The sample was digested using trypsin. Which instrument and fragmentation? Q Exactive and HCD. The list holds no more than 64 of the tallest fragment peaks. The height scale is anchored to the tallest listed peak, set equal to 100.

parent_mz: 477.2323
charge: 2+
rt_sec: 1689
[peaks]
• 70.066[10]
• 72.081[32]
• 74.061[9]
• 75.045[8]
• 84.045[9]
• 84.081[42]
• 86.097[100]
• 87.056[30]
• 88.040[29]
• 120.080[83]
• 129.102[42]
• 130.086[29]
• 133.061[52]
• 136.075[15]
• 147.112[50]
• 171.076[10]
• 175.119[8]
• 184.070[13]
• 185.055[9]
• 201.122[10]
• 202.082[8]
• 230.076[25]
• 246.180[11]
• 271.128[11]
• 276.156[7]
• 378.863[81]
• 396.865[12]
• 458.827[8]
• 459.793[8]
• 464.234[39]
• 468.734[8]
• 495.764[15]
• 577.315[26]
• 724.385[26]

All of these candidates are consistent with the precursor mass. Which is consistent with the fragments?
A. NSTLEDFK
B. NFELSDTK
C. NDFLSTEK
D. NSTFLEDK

Answer: C
Per candidate, the matched b and y ions number 2 for A, 1 for B, 6 for C and 2 for D.

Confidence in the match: confident
Peak annotations: 74.061 (immonium T), 84.045 (immonium E-H2O), 84.081 (immonium K-NH3), 86.097 (immonium L/I), 87.056 (a1), 88.040 (immonium D), 120.080 (immonium F), 129.102 (y1-H2O), 130.086 (y1-NH3), 147.112 (y1), 201.122 (internal-LS), 202.082 (a2), 230.076 (b2), 276.156 (y2), 464.234 (y4), 577.315 (y5), 724.385 (y6)